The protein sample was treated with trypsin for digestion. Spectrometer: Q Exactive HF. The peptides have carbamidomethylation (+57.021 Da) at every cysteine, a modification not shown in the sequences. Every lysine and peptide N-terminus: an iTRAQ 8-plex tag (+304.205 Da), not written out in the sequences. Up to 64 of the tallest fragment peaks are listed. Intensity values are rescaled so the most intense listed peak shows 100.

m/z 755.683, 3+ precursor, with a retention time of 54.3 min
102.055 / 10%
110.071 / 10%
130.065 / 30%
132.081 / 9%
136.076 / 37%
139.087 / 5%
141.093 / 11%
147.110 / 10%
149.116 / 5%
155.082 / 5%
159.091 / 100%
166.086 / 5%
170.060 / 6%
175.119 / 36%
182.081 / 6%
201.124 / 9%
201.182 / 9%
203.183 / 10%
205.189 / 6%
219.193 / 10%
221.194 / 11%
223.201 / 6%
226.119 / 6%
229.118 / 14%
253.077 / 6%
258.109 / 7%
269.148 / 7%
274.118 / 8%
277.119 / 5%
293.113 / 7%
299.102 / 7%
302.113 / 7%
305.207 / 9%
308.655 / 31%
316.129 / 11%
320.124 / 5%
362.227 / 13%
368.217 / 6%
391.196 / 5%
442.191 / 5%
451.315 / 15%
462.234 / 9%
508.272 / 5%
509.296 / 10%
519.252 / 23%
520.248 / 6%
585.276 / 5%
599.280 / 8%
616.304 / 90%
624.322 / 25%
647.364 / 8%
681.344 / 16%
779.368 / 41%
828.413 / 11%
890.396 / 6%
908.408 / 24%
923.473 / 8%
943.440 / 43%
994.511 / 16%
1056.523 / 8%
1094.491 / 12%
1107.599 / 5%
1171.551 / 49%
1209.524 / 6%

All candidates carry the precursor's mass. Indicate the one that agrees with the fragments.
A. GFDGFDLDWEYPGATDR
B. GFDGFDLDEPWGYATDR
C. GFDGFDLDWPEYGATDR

The answer is GFDGFDLDWEYPGATDR, option A.

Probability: 99%
Labelled peaks:
| m/z | ion |
|---|---|
| 102.06 | E immonium |
| 136.08 | Y immonium |
| 155.08 | internal PG |
| 159.09 | W immonium |
| 175.12 | y1 |
| 201.12 | internal DL-28 |
| 226.12 | internal PGA |
| 229.12 | internal DL |
| 274.12 | internal DW-28 |
| 293.11 | internal EY |
| 302.11 | internal DW |
| 308.66 | y6^2 |
| 316.13 | internal WE |
| 320.12 | internal FDG |
| 391.20 | y3 |
| 442.19 | internal PGATD |
| 462.23 | y4 |
| 509.30 | b2 |
| 519.25 | y5 |
| 599.28 | y6-17 |
| 616.30 | y6 |
| 624.32 | b3 |
| 681.34 | b4 |
| 779.37 | y7 |
| 828.41 | b5 |
| 890.40 | y8-18 |
| 908.41 | y8 |
| 943.44 | b6 |
| 1056.52 | b7 |
| 1094.49 | y9 |
| 1171.55 | b8 |
| 1209.52 | y10 |